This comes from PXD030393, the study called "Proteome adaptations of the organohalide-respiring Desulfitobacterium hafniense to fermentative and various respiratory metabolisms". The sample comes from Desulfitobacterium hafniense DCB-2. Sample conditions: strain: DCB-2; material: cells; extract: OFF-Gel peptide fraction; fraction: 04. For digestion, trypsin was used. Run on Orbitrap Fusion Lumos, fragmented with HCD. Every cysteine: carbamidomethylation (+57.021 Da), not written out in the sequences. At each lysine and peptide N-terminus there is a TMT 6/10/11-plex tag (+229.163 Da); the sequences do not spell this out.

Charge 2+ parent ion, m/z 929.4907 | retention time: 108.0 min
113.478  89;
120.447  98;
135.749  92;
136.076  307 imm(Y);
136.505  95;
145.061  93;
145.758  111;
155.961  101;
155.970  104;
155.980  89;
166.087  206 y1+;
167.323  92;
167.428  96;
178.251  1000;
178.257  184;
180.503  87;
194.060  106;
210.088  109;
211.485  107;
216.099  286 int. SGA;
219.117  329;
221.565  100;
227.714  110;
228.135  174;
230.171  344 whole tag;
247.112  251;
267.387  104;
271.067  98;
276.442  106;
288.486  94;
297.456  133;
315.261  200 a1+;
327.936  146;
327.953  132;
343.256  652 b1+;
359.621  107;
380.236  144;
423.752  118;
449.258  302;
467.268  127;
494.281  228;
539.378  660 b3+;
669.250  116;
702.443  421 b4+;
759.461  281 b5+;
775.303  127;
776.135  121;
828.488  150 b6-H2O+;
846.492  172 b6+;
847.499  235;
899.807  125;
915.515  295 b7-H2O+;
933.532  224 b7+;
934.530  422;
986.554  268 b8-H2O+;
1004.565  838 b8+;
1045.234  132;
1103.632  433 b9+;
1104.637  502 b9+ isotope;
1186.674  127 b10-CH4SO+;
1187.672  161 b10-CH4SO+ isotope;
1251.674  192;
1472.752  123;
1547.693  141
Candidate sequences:
- LPVYGSSAVM(ox)VQSGAF (99%)
Formula: C81[13C]4H133N18[15N]O25S
Calculated mass: 1856.9545 Da
Explained intensity: 48%
Bond coverage: 9 of 15
Protein: ABC transporter substrate-binding protein (Dhaf_1947, B8FR72)
Organism: Desulfitobacterium hafniense
Measured neutral mass: 1856.967 Da
Peptide ends: one end was not made by the enzyme
Order taken from the database: P2-V3, M10-A15